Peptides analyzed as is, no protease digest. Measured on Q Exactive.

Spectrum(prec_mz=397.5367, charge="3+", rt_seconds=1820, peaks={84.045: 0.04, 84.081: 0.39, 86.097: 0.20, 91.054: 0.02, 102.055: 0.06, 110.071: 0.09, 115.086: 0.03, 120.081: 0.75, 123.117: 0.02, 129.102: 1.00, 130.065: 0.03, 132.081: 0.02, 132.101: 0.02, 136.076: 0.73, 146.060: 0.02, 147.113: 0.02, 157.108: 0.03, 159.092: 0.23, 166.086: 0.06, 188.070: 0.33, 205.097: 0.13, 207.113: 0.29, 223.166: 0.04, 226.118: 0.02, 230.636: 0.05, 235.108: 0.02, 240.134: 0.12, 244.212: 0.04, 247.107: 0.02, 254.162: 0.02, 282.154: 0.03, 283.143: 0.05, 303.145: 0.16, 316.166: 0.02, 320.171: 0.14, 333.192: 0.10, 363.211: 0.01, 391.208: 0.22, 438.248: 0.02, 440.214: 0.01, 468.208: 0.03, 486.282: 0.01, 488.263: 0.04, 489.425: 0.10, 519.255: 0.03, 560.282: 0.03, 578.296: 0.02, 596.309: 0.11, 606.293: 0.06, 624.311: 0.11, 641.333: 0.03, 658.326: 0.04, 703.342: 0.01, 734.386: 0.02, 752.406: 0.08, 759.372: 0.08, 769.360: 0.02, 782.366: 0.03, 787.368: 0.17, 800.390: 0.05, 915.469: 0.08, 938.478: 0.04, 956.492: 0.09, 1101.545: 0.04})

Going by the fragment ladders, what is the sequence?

For the precursor at m/z 397.5367 in charge state 3+, the neutral mass is 1189.588 Da.

y ions read from the C-terminal end; the starting point is water plus a proton (19.018):
y1 205.097: +186.079 = W
y2 333.192: +128.095 = K
y ion 519.255: +186.063 = possibly W, or A + D, or E + G
y ion 606.293: +87.038 = S
y ion 703.342: +97.049 = P
y ion 800.390: +97.048 = P
y ion 956.492: +156.102 = R
Final y -> MH+: 234.10 = possibly A + Y, or F + S, or H + P

Starting from a proton (1.007), the b series reads from the N-terminus:
b2 235.108: +234.101 = possibly A + Y, or F + S, or H + P
b3 391.208: +156.100 = R
b4 488.263: +97.055 = P

These singly charged ions give only part of the sequence: <234.101>RPPS<186.063>KW.

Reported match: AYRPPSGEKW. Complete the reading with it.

234.101 = AY (calculated 234.100)
186.063 = GE (calculated 186.064)
The peptide's calculated mass is 1189.588 Da.

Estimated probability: 0.99
Peaks accounted for: 84.045 = Imm-E-H2O | 84.081 = Imm-K-NH3 | 102.055 = Imm-E | 136.076 = Imm-Y | 159.092 = Imm-W | 205.097 = y1 | 207.113 = a2 | 235.108 = b2 | 316.166 = y2-NH3 | 333.192 = y2 | 363.211 = a3 | 391.208 = b3 | 438.248 = RPPS internal | 468.208 = PPSGE internal | 488.263 = b4 | 519.255 = y4 | 560.282 = y9 2+ | 606.293 = y5 | 703.342 = y6 | 800.390 = y7 | 938.478 = y8-H2O | 956.492 = y8 | 1101.545 = y9-H2O